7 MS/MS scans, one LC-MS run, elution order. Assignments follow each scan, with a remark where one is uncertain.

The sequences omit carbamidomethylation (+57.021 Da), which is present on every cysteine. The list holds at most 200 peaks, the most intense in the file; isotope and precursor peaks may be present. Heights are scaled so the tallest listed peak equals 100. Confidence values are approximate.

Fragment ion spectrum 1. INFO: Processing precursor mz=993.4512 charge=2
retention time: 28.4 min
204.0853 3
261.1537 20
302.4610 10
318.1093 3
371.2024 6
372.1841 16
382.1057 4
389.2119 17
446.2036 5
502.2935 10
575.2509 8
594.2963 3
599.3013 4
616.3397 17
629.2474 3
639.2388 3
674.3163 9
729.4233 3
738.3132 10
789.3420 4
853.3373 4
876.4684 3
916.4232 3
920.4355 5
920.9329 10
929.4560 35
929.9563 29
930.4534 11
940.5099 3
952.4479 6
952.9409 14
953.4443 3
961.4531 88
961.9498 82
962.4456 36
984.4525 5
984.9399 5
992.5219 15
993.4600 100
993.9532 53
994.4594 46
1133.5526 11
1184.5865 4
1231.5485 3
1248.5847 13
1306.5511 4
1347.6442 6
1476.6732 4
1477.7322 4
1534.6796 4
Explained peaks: 261.1537 [y2 +NK]; 389.2119 [y3 +Q]; 502.2935 [y4 +I]; 616.3397 [y5 +N]; 729.4233 [y6 +L]; 876.4684 [y7 +M[Oxidation]]; 1133.5526 [y9 +EQ]; 1248.5847 [y10 +D]; 1347.6442 [y11 +V]; 674.3163 [y11 2+]; 1476.6732 [y12 +E]; 382.1057 [b3 +MSM[Dioxidation]]; 639.2388 [b5 +KE]; 738.3132 [b6 +V]; 853.3373 [b7 +D]; 629.2474 [b10 2+ +EQM[Oxidation]]; 371.2024 [y3-H2O]; 372.1841 [y3-NH3]; 599.3013 [y5-NH3]; 940.5099 [y8-CH4SO]; 1184.5865 [y10-CH4SO]; 1231.5485 [y10-NH3]; 1306.5511 [b11-CH4SO]; 961.4531 [parent-CH4SO 2+]; 984.4525 [parent-H2O 2+]; 984.9399 [parent-NH3 2+]; 961.9498 [parent-CH4SO 2+ isotope]; 962.4456 [parent-CH4SO 2+ 2nd isotope]
Suggested sequence: MSM[Dioxidation]KEVDEQM[Oxidation]LNIQNK
Assignment confidence: 0.55
Alternative assignments: M[Dioxidation]SMKEVDEQM[Oxidation]LNIQNK, 0.35

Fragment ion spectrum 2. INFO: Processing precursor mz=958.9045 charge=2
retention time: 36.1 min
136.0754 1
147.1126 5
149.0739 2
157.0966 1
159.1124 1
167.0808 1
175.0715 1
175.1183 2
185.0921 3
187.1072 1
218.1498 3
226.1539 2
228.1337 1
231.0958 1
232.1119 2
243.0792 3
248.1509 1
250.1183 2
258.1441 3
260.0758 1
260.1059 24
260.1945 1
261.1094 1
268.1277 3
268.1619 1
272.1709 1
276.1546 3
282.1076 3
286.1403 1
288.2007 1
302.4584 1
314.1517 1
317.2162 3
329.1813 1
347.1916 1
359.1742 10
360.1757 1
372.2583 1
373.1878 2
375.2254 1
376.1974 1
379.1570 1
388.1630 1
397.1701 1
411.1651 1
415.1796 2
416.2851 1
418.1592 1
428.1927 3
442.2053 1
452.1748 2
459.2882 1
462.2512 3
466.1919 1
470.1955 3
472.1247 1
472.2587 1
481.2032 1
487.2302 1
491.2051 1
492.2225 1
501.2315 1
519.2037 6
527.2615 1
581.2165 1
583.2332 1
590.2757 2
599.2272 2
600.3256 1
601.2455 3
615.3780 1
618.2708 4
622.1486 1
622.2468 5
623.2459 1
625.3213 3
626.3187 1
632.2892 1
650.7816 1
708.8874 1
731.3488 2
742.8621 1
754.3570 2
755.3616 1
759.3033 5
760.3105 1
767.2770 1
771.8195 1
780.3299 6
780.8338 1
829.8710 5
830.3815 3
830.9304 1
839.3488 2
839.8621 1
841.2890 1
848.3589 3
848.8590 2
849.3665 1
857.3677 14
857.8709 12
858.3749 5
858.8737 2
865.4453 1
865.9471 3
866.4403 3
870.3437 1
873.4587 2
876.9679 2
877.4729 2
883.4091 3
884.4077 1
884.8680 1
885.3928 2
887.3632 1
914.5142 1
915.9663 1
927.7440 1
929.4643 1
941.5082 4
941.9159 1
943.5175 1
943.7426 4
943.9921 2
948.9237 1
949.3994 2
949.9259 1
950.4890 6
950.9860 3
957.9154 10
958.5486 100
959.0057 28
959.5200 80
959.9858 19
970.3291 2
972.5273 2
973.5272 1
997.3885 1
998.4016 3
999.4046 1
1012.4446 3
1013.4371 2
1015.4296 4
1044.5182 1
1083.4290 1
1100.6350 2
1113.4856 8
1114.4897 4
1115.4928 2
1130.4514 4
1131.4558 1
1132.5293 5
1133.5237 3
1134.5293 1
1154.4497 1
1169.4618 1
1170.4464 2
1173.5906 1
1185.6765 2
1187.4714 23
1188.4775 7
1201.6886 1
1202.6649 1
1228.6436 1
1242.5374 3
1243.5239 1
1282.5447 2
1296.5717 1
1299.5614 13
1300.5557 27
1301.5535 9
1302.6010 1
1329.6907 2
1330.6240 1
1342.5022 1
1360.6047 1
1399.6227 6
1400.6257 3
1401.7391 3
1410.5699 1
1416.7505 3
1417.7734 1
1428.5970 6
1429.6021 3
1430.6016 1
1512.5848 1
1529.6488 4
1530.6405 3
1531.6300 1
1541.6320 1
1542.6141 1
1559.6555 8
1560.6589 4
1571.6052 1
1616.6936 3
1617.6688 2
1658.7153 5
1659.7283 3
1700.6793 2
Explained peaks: 147.1126 [y1 +K]; 276.1546 [y2 +E]; 375.2254 [y3 +V]; 462.2512 [y4 +S]; 625.3213 [y5 +Y]; 754.3570 [y6 +E]; 883.4091 [y7 +E]; 1012.4446 [y8 +E]; 1113.4856 [y9 +T]; 1242.5374 [y10 +E]; 1299.5614 [y11 +G]; 1428.5970 [y12 +E]; 1529.6488 [y13 +T]; 1616.6936 [y14 +S]; 857.3677 [y15 2+ +P]; 258.1441 [y2-H2O]; 1282.5447 [y11-NH3]; 1410.5699 [y12-H2O]; 848.3589 [y15-H2O 2+]; 282.1076 [b3-H2O]; 470.1955 [b5-H2O]; 599.2272 [b6-H2O]; 175.0715 [a2]; 949.3994 [parent-H2O 2+]; 268.1277 [internal-PST-H2O]; 286.1403 [internal-PST]; 415.1796 [internal-PSTE]; 601.2455 [internal-PSTEGE]; 136.0754 [imm(Y)]; 626.3187 [y5 isotope]; 755.3616 [y6 isotope]; 848.8590 [y15-H2O 2+ isotope]; 849.3665 [y15-H2O 2+ 2nd isotope]; 857.8709 [y15 2+ isotope]; 858.3749 [y15 2+ 2nd isotope]; 858.8737 [y15 2+ 3rd isotope]; 884.4077 [y7 isotope]; 1114.4897 [y9 isotope]; 1115.4928 [y9 2nd isotope]; 1300.5557 [y11 isotope]; 1301.5535 [y11 2nd isotope]; 1429.6021 [y12 isotope]; 1430.6016 [y12 2nd isotope]; 1530.6405 [y13 isotope]
Suggested sequence: DSPSTEGETEEEYSVEK selected as M+1
Assignment confidence: 0.99
Alternative assignments: n/a
Matched intensity: 24%; Protein match: Heterochromatin protein 1 (100113560, A0A7M7GFS1)

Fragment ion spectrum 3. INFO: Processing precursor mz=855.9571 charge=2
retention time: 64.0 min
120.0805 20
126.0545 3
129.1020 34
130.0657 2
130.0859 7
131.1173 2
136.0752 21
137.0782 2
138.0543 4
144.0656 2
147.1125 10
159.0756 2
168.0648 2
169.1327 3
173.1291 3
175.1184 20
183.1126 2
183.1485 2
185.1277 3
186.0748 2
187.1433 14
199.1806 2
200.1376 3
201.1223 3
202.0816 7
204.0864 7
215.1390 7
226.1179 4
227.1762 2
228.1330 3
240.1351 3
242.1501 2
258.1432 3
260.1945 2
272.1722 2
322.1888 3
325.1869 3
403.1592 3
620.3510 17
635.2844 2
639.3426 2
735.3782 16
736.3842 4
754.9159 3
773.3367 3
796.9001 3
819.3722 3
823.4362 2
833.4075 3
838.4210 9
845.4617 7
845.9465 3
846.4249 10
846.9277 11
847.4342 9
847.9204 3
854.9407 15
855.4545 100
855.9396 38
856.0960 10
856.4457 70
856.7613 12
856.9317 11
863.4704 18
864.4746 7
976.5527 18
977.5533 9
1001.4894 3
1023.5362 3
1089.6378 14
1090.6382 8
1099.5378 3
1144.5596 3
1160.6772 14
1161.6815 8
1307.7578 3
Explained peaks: 175.1184 [y1 +R]; 620.3510 [y5]; 735.3782 [y6 +D]; 863.4704 [y7 +K]; 976.5527 [y8 +L]; 1089.6378 [y9 +L]; 1160.6772 [y10 +A]; 1307.7578 [y11 +F]; 754.9159 [y13 2+ +NS]; 202.0816 [b2 +SN]; 403.1592 [b4 +NS]; 845.4617 [y7-H2O]; 855.4545 [parent 2+]; 185.1277 [internal-AL]; 199.1806 [internal-LL-CO]; 227.1762 [internal-LL]; 120.0805 [imm(F)]; 736.3842 [y6 isotope]; 864.4746 [y7 isotope]; 977.5533 [y8 isotope]; 1090.6382 [y9 isotope]; 1161.6815 [y10 isotope]
Suggested sequence: SNNSFALLKDGQFIR selected as M+1
Assignment confidence: 0.99
Alternative assignments: n/a
Matched intensity: 44%

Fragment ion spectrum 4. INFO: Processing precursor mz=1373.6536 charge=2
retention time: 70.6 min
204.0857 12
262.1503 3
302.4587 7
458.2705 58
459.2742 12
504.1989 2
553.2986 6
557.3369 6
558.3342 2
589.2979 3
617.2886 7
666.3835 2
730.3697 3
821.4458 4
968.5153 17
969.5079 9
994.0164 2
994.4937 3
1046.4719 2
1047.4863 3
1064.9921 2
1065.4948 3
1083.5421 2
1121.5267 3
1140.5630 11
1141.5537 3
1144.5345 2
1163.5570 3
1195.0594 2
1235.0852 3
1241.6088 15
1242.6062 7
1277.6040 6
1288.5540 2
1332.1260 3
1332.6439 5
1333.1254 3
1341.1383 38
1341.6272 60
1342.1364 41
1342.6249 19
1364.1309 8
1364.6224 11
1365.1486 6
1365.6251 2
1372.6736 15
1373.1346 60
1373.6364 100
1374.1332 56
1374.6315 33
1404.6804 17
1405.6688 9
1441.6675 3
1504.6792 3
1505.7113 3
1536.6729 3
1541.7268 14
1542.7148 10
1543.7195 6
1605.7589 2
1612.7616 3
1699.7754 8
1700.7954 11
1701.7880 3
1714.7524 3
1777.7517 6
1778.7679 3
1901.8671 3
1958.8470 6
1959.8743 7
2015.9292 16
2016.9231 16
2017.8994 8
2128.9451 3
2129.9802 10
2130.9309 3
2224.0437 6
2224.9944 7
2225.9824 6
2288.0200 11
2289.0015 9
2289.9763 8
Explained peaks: 262.1503 [y2 +SR]; 458.2705 [y4 +PV]; 557.3369 [y5 +V]; 821.4458 [y7 +TY]; 968.5153 [y8 +F]; 1083.5421 [y9 +D]; 1140.5630 [y10 +G]; 1241.6088 [y11 +T]; 1404.6804 [y12 +Y]; 1541.7268 [y13 +H]; 1612.7616 [y14 +A]; 1699.7754 [y15 +S]; 1901.8671 [y17 +SD]; 1958.8470 [y18 +G]; 2015.9292 [y19 +G]; 2128.9451 [y20 +L]; 1064.9921 [y20 2+]; 1121.5267 [y21 2+ +I]; 1195.0594 [y22 2+ +M[Oxidation]]; 617.2886 [b6]; 730.3697 [b7 +L]; 1046.4719 [b11]; 1504.6792 [b15]; 1777.7517 [b18 +TGD]; 2288.0200 [b22]; 1144.5345 [b22 2+]; 2224.0437 [y21-H2O]; 553.2986 [b6-CH4SO]; 1277.6040 [b14-CH4SO]; 589.2979 [a6]; 1341.1383 [parent-CH4SO 2+]; 1364.1309 [parent-H2O 2+]; 1373.1346 [parent 2+]; 459.2742 [y4 isotope]; 1065.4948 [y20 2+ isotope]; 1242.6062 [y11 isotope]; 1364.6224 [parent-H2O 2+ isotope]; 1373.6364 [parent 2+ isotope]; 1374.1332 [parent 2+ 2nd isotope]; 1374.6315 [parent 2+ 3rd isotope]; 1778.7679 [b18 isotope]; 2016.9231 [y19 isotope]
Suggested sequence: IGGEM[Oxidation]ILGGSDSAHYTGDFTYVPVSR selected as M+1
Assignment confidence: 0.99
Alternative assignments: n/a
Matched intensity: 65%; Protein match: Peptidase A1 domain-containing protein (100114169, A0A7M7G1X4)

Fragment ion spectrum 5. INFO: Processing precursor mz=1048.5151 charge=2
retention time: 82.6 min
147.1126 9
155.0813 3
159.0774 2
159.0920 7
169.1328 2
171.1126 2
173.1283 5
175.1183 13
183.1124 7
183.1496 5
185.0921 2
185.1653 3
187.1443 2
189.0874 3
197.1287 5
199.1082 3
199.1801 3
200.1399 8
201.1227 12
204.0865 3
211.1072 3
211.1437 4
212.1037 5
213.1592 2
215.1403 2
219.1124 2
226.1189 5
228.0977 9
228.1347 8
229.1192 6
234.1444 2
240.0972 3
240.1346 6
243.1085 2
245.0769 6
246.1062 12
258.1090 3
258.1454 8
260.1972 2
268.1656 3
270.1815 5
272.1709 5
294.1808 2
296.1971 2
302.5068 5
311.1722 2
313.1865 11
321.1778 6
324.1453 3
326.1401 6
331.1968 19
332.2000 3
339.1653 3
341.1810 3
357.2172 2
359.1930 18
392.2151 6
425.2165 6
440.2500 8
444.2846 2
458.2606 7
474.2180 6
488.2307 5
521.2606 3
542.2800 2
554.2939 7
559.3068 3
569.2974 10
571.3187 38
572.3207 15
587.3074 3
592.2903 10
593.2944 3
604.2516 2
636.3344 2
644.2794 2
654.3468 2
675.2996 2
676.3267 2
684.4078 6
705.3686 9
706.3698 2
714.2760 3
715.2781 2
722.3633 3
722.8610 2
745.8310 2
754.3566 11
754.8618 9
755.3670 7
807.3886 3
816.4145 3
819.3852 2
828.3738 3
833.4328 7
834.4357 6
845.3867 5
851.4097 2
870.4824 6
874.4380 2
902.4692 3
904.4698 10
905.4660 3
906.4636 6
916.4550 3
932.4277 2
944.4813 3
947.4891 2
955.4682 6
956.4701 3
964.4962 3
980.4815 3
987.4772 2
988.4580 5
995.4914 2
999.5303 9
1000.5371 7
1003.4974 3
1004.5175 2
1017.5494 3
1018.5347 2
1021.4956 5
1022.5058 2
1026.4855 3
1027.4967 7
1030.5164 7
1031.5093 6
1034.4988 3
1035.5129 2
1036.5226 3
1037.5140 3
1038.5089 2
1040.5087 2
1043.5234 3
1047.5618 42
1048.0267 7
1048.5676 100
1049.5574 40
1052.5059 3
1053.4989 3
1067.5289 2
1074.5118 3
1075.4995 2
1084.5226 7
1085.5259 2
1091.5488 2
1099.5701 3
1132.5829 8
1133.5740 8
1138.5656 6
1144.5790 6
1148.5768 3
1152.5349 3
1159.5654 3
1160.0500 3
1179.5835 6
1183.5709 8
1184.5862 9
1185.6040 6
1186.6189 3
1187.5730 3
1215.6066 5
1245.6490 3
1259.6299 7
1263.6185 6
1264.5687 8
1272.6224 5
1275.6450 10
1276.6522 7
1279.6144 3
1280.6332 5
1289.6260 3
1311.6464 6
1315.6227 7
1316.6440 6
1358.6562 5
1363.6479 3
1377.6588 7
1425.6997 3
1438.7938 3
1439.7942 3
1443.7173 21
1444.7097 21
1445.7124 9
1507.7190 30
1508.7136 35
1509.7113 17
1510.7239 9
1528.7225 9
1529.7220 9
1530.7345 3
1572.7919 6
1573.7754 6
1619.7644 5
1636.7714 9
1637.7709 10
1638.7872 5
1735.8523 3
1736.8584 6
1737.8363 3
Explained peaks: 147.1126 [y1 +K]; 234.1444 [y2 +S]; 321.1778 [y3 +S]; 392.2151 [y4 +A]; 521.2606 [y5 +E]; 592.2903 [y6 +A]; 705.3686 [y7 +I]; 833.4328 [y8 +Q]; 904.4698 [y9 +A]; 1017.5494 [y10 +L]; 1132.5829 [y11 +D]; 1279.6144 [y12 +M[Oxidation]]; 1507.7190 [y14 +PM]; 754.3566 [y14 2+]; 1636.7714 [y15 +E]; 1735.8523 [y16 +V]; 189.0874 [b2 +TS]; 246.1062 [b3 +G]; 359.1930 [b4 +I]; 458.2606 [b5 +V]; 587.3074 [b6 +E]; 1573.7754 [b15]; 816.4145 [y8-NH3]; 999.5303 [y10-H2O]; 1443.7173 [y14-CH4SO]; 722.3633 [y14-CH4SO 2+]; 745.8310 [y14-NH3 2+]; 916.4550 [y17-NH3 2+]; 988.4580 [y19-NH3 2+]; 228.0977 [b3-H2O]; 341.1810 [b4-H2O]; 440.2500 [b5-H2O]; 569.2974 [b6-H2O]; 331.1968 [a4]; 559.3068 [a6]; 240.1346 [internal-SGI-H2O]; 258.1454 [internal-SGI]; 270.1815 [internal-GIV]; 313.1865 [internal-LAQ]; 332.2000 [a4 isotope]; 593.2944 [y6 isotope]; 706.3698 [y7 isotope]; 722.8610 [y14-CH4SO 2+ isotope]; 754.8618 [y14 2+ isotope]; 755.3670 [y14 2+ 2nd isotope]; 834.4357 [y8 isotope]; 905.4660 [y9 isotope]; 906.4636 [y9 2nd isotope]; 1000.5371 [y10-H2O isotope]; 1444.7097 [y14-CH4SO isotope]; 1445.7124 [y14-CH4SO 2nd isotope]; 1508.7136 [y14 isotope]; 1509.7113 [y14 2nd isotope]; 1510.7239 [y14 3rd isotope]; 1637.7709 [y15 isotope]; 1638.7872 [y15 2nd isotope]; 1736.8584 [y16 isotope]
Suggested sequence: TSGIVEPMM[Oxidation]DLAQIAEASSK selected as M+2
Assignment confidence: 0.60
Alternative assignments: TSGIVEPM[Oxidation]MDLAQIAEASSK selected as M+2, 0.40

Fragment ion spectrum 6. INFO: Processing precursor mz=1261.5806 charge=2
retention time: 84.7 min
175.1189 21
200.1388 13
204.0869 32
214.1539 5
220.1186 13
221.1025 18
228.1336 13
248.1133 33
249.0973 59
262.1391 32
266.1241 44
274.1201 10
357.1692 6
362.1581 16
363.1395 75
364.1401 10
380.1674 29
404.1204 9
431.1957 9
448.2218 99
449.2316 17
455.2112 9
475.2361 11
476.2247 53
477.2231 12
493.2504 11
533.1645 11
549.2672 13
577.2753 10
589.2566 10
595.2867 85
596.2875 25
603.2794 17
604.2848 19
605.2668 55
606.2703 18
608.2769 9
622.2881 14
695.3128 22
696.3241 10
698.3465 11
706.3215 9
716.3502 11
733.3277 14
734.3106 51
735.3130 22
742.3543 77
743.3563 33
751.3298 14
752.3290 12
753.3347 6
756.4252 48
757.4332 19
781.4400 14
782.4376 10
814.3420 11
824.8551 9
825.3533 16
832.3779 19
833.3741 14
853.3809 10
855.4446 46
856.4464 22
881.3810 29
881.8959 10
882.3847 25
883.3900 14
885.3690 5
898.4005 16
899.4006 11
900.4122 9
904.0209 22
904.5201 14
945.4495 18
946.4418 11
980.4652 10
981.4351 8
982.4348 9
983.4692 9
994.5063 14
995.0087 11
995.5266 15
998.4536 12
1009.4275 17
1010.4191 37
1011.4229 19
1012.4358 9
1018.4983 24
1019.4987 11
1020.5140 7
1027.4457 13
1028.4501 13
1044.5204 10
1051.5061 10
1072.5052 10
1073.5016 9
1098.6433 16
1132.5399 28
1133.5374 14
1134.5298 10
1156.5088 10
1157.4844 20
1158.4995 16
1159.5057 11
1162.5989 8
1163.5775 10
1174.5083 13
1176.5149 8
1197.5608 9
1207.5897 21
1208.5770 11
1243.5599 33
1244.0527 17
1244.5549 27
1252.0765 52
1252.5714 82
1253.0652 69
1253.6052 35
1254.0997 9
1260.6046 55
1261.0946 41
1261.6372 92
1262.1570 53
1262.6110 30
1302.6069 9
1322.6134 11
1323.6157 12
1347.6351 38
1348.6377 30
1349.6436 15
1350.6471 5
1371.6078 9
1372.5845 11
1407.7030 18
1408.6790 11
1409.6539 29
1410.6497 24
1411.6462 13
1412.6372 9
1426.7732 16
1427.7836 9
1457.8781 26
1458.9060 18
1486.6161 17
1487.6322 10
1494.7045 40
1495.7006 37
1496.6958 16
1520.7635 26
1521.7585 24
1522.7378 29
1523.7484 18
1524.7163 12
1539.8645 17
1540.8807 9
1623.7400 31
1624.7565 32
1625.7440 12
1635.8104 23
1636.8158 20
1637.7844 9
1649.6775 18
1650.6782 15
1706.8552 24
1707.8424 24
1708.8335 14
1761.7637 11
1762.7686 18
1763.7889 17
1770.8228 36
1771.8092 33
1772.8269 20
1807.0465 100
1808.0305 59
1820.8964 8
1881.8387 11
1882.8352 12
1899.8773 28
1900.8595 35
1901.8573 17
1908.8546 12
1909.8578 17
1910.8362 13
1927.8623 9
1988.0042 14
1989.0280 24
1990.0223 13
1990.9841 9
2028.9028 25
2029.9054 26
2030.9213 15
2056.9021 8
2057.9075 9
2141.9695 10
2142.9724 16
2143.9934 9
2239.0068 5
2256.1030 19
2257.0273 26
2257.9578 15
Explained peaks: 262.1391 [y2 +DK]; 448.2218 [y3 +W]; 595.2867 [y4 +F]; 742.3543 [y5 +F]; 855.4446 [y6 +L]; 1018.4983 [y7 +Y]; 1132.5399 [y8 +N]; 1347.6351 [y10 +SQ]; 1494.7045 [y11 +F]; 1623.7400 [y12 +E]; 1770.8228 [y13 +F]; 1899.8773 [y14 +E]; 2028.9028 [y15 +E]; 2141.9695 [y16 +L]; 266.1241 [b2 +QH]; 380.1674 [b3 +N]; 493.2504 [b4 +L]; 622.2881 [b5 +E]; 751.3298 [b6 +E]; 898.4005 [b7 +F]; 1027.4457 [b8 +E]; 1174.5083 [b9 +F]; 695.3128 [b11 2+ +SQ]; 431.1957 [y3-NH3]; 577.2753 [y4-H2O]; 1881.8387 [y14-H2O]; 2239.0068 [y17-NH3]; 248.1133 [b2-H2O]; 249.0973 [b2-NH3]; 362.1581 [b3-H2O]; 363.1395 [b3-NH3]; 475.2361 [b4-H2O]; 476.2247 [b4-NH3]; 604.2848 [b5-H2O]; 605.2668 [b5-NH3]; 733.3277 [b6-H2O]; 734.3106 [b6-NH3]; 881.3810 [b7-NH3]; 1009.4275 [b8-H2O]; 1010.4191 [b8-NH3]; 1156.5088 [b9-H2O]; 1157.4844 [b9-NH3]; 1371.6078 [b11-H2O]; 1372.5845 [b11-NH3]; 1486.6161 [b12-NH3]; 1649.6775 [b13-NH3]; 824.8551 [b13-H2O 2+]; 825.3533 [b13-NH3 2+]; 1761.7637 [b14-H2O]; 1762.7686 [b14-NH3]; 881.8959 [b14-NH3 2+]; 1908.8546 [b15-H2O]; 1909.8578 [b15-NH3]; 2056.9021 [b16-NH3]; 1028.4501 [b16-H2O 2+]; 1252.0765 [parent-H2O 2+]; 200.1388 [internal-NL-CO]; 228.1336 [internal-NL]; 364.1401 [b3-NH3 isotope]; 596.2875 [y4 isotope]; 606.2703 [b5-NH3 isotope]; 735.3130 [b6-NH3 isotope]; 743.3563 [y5 isotope]; 752.3290 [b6 isotope]; 753.3347 [b6 2nd isotope]; 856.4464 [y6 isotope]; 882.3847 [b7-NH3 isotope]; 883.3900 [b7-NH3 2nd isotope]; 899.4006 [b7 isotope]; 1011.4229 [b8-NH3 isotope]; 1019.4987 [y7 isotope]; 1133.5374 [y8 isotope]; 1252.5714 [parent-H2O 2+ isotope]; 1253.0652 [parent-H2O 2+ 2nd isotope]; 1348.6377 [y10 isotope]; 1349.6436 [y10 2nd isotope]; 1350.6471 [y10 3rd isotope]; 1487.6322 [b12-NH3 isotope]; 1495.7006 [y11 isotope]; 1496.6958 [y11 2nd isotope]; 1624.7565 [y12 isotope]; 1650.6782 [b13-NH3 isotope]; 1882.8352 [y14-H2O isotope]; 2029.9054 [y15 isotope]; 2030.9213 [y15 2nd isotope]; 2057.9075 [b16-NH3 isotope]; 2142.9724 [y16 isotope]; 2143.9934 [y16 2nd isotope]
Suggested sequence: QHNLEEFEFSQNYLFFWDK selected as M+1
Assignment confidence: 0.99
Alternative assignments: n/a
Matched intensity: 52%; Protein match: Bleomycin hydrolase (100117484, A0A7M7H9Q7)

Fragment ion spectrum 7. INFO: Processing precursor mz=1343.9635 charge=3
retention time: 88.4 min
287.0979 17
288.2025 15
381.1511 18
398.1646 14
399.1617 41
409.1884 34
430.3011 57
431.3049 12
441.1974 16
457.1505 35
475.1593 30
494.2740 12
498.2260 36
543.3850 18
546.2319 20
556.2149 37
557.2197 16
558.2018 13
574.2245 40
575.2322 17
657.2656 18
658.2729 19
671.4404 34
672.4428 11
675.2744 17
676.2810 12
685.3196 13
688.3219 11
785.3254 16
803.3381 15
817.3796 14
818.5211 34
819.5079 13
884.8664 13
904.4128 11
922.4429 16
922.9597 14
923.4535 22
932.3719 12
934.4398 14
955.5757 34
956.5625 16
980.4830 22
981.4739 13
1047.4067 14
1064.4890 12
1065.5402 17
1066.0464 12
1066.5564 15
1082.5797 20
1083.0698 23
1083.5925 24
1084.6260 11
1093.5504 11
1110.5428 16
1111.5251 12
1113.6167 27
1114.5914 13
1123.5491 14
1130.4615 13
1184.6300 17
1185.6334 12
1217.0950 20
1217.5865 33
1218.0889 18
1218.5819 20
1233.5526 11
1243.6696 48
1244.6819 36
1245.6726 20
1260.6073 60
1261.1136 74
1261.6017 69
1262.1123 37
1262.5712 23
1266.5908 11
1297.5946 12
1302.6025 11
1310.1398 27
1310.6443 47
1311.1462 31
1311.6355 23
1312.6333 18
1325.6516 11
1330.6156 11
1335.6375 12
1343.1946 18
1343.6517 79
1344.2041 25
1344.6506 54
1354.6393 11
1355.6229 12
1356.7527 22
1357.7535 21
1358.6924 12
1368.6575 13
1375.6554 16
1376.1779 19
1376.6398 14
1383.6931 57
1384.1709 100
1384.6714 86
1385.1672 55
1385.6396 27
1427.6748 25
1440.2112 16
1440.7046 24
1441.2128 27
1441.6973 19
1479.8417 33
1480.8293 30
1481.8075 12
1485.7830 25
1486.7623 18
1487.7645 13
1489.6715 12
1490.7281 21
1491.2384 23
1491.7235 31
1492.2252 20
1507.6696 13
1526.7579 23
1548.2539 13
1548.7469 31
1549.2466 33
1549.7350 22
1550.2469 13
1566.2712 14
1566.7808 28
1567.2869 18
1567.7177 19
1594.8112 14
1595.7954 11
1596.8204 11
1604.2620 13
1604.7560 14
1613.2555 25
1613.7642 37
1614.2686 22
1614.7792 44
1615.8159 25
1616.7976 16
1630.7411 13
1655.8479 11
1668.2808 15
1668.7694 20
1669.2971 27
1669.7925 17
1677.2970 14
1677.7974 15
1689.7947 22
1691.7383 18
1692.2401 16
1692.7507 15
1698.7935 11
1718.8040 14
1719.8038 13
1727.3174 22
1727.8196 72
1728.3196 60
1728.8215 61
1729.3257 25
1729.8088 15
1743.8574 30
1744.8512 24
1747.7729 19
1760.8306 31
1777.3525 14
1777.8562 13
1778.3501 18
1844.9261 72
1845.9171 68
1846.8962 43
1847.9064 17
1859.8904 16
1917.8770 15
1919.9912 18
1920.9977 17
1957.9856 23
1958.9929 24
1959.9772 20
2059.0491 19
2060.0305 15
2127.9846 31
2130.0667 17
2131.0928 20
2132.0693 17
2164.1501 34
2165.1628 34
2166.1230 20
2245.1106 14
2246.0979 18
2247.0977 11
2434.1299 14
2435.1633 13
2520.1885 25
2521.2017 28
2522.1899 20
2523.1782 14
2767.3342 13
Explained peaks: 430.3011 [y4]; 543.3850 [y5 +I]; 671.4404 [y7 +GA]; 818.5211 [y8 +F]; 955.5757 [y9 +H]; 1243.6696 [y11 +CQ]; 1356.7527 [y12 +I]; 1485.7830 [y13 +E]; 1743.8574 [y15 +EE]; 1844.9261 [y16 +T]; 922.9597 [y16 2+]; 1957.9856 [y17 +I]; 2059.0491 [y18 +T]; 2130.0667 [y19 +A]; 1065.5402 [y19 2+]; 2245.1106 [y20 +D]; 1217.0950 [y22 2+ +GM]; 2520.1885 [y23 +S]; 1260.6073 [y23 2+]; 1310.1398 [y24 2+ +V]; 1383.6931 [y25 2+ +F]; 1440.2112 [y26 2+ +I]; 1490.7281 [y27 2+ +T]; 1548.2539 [y28 2+ +D]; 1727.3174 [y31 2+ +TQE]; 287.0979 [b4]; 475.1593 [b6 +GM]; 574.2245 [b7 +V]; 675.2744 [b8 +T]; 803.3381 [b9 +Q]; 932.3719 [b10 +E]; 1047.4067 [b11 +D]; 1507.6696 [b15]; 1596.8204 [y14-H2O]; 1604.2620 [y29-NH3 2+]; 1668.2808 [y30-NH3 2+]; 1718.8040 [y31-NH3 2+]; 457.1505 [b6-H2O]; 556.2149 [b7-H2O]; 657.2656 [b8-H2O]; 785.3254 [b9-H2O]; 1130.4615 [b12-H2O]; 1489.6715 [b15-H2O]; 546.2319 [a7]; 431.3049 [y4 isotope]; 557.2197 [b7-H2O isotope]; 575.2322 [b7 isotope]; 658.2729 [b8-H2O isotope]; 672.4428 [y7 isotope]; 676.2810 [b8 isotope]; 923.4535 [y16 2+ isotope]; 1066.0464 [y19 2+ isotope]; 1066.5564 [y19 2+ 2nd isotope]; 1217.5865 [y22 2+ isotope]; 1218.0889 [y22 2+ 2nd isotope]; 1218.5819 [y22 2+ 3rd isotope]; 1244.6819 [y11 isotope]; 1261.1136 [y23 2+ isotope]; 1310.6443 [y24 2+ isotope]; 1311.1462 [y24 2+ 2nd isotope]; 1357.7535 [y12 isotope]; 1440.7046 [y26 2+ isotope]; 1441.2128 [y26 2+ 2nd isotope]; 1491.2384 [y27 2+ isotope]; 1548.7469 [y28 2+ isotope]; 1549.2466 [y28 2+ 2nd isotope]; 1549.7350 [y28 2+ 3rd isotope]; 1604.7560 [y29-NH3 2+ isotope]; 1668.7694 [y30-NH3 2+ isotope]; 1727.8196 [y31 2+ isotope]; 1728.3196 [y31 2+ 2nd isotope]; 1728.8215 [y31 2+ 3rd isotope]; 1744.8512 [y15 isotope]; 1845.9171 [y16 isotope]; 1958.9929 [y17 isotope]; 2246.0979 [y20 isotope]; 2247.0977 [y20 2nd isotope]; 2521.2017 [y23 isotope]; 2522.1899 [y23 2nd isotope]; 2523.1782 [y23 3rd isotope]
Suggested sequence: GGGDGMVTQEDTIFVSGMDATITEEEICQHFGAIGLIK selected as M+3
Assignment confidence: 0.90
Alternative assignments: GGGDGMVTQ[Deamidated]EDTIFVSGMDATITEEEICQHFGAIGLIK selected as M+2, 0.10
Matched intensity: 45%

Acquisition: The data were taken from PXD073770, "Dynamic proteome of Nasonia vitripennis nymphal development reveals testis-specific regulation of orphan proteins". Organism(s): Nasonia vitripennis. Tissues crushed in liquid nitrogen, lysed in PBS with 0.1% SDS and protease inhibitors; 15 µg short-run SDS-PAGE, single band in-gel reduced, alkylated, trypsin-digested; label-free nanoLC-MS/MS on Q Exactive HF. The protein sample was treated with trypsin for digestion. Run on Q Exactive HF.